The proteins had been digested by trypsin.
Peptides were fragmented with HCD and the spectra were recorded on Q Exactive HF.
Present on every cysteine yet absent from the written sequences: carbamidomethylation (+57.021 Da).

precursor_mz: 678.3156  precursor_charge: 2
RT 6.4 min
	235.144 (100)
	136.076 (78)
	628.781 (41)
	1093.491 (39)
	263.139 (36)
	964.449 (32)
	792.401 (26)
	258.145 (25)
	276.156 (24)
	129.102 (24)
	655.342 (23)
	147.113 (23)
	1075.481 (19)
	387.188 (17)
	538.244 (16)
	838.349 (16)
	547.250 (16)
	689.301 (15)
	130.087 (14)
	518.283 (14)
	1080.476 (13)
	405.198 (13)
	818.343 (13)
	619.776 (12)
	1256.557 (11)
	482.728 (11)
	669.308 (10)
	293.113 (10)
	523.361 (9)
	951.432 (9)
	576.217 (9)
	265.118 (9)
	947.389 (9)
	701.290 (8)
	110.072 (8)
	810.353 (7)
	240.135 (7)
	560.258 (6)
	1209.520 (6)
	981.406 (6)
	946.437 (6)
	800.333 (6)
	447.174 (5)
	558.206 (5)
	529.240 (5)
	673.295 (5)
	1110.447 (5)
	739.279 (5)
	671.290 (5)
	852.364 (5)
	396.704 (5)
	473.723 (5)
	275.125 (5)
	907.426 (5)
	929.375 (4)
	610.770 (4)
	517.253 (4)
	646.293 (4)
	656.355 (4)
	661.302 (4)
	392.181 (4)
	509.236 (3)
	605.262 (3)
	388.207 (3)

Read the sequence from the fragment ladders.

The precursor ion at m/z 678.3156 carries charge 2+, so its neutral mass is 1354.617 Da.

The y series goes from the C-terminus, and its starting value is water plus a proton (19.018):
y1 147.113: +128.095 = K
y2 276.156: +129.043 = E
y3 405.198: +129.042 = E
y4 518.283: +113.085 = L/I
y5 655.342: +137.059 = H
y6 792.401: +137.059 = H
y7 907.426: +115.025 = D
y8 964.449: +57.023 = G
y9 1093.491: +129.042 = E
y10 1256.557: +163.066 = Y
From the last y ion up to MH+: 99.07 = V

Starting from a proton (1.007), the b series reads from the N-terminus:
b2 263.139: +262.132 = perhaps V + Y (order unknown)
b3 392.181: +129.042 = E
b(n) 701.290: +309.109 = a stretch that the mass alone does not identify
b(n) 838.349: +137.059 = H
b(n) 951.432: +113.083 = L/I
b(n) 1080.476: +129.044 = E
b(n) 1209.520: +129.044 = E
What remains between the final b ion and the whole peptide (MH+, less water)? 128.09 = K

Peptide matched to the spectrum: VYEGDHHIEEK, computed mass 1354.615 Da. The ladders do not distinguish L from I.

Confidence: 99%
Fragment ions:
| m/z | ion |
|---|---|
| 110.07 | imm(H) |
| 129.10 | y1-H2O |
| 130.09 | y1-NH3 |
| 136.08 | imm(Y) |
| 147.11 | y1 |
| 235.14 | a2 |
| 258.15 | y2-H2O |
| 263.14 | b2 |
| 265.12 | int YE-CO |
| 275.13 | int HH |
| 276.16 | y2 |
| 293.11 | int YE |
| 387.19 | y3-H2O |
| 388.21 | int HHI |
| 392.18 | b3 |
| 396.70 | y6++ |
| 405.20 | y3 |
| 447.17 | int GDHH |
| 473.72 | y8-H2O++ |
| 482.73 | y8++ |
| 509.24 | int HIEE |
| 517.25 | int HHIE |
| 518.28 | y4 |
| 538.24 | y9-H2O++ |
| 547.25 | y9++ |
| 605.26 | b10++ |
| 619.78 | y10-H2O++ |
| 628.78 | y10++ |
| 655.34 | y5 |
| 669.31 | precursor-H2O++ |
| 673.30 | a6 |
| 701.29 | b6 |
| 792.40 | y6 |
| 810.35 | a7 |
| 838.35 | b7 |
| 907.43 | y7 |
| 946.44 | y8-H2O |
| 951.43 | b8 |
| 964.45 | y8 |
| 1075.48 | y9-H2O |
| 1080.48 | b9 |
| 1093.49 | y9 |
| 1209.52 | b10 |
| 1256.56 | y10 |